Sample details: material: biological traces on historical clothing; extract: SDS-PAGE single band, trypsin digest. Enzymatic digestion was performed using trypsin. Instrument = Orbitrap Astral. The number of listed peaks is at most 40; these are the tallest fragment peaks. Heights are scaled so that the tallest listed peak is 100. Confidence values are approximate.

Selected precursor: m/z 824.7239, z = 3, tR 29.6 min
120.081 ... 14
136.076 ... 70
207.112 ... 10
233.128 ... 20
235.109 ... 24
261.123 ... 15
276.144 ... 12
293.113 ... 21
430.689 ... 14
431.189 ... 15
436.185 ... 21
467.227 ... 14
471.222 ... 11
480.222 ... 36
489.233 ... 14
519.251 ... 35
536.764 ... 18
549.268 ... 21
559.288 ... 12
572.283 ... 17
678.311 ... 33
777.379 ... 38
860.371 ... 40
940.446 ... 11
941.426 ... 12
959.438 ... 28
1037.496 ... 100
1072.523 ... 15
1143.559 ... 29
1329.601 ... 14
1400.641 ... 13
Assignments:
ion	m/z
y3 +C(+57.02)EK	436.185
y4 +L	549.268
y5 +E	678.311
y6 +V	777.379
y7 +Y	940.446
y8 +P	1037.496
y8^2	519.251
y10 +YE	1329.601
y11 +A	1400.641
b7	860.371
b7^2	430.689
b8 +V	959.438
b8^2	480.222
b9 +L	1072.523
b9^2	536.764
b10 +A	1143.559
b10^2	572.283
b8-H2O	941.426
b8-H2O^2	471.222
int(AY-CO)	207.112
int(PY-CO)	233.128
int(AY)	235.109
int(PY)	261.123
int(YE)	293.113
int(EPYV)	489.233
F immonium	120.081
Y immonium	136.076
b7^2 isotope	431.189
Peptide matches:
1) VSHTC(+57.02)FQVLAYEPYVELC(+57.02)EK (99%)
Modified residues: carbamidomethylation on C5 and carbamidomethylation on C18
Molecular formula: C111H166N26O34S2
Calculated monoisotopic mass: 2471.1501 Da
Backbone bonds with an ion: 10 of 19
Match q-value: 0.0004
Measured neutral mass: 2471.150 Da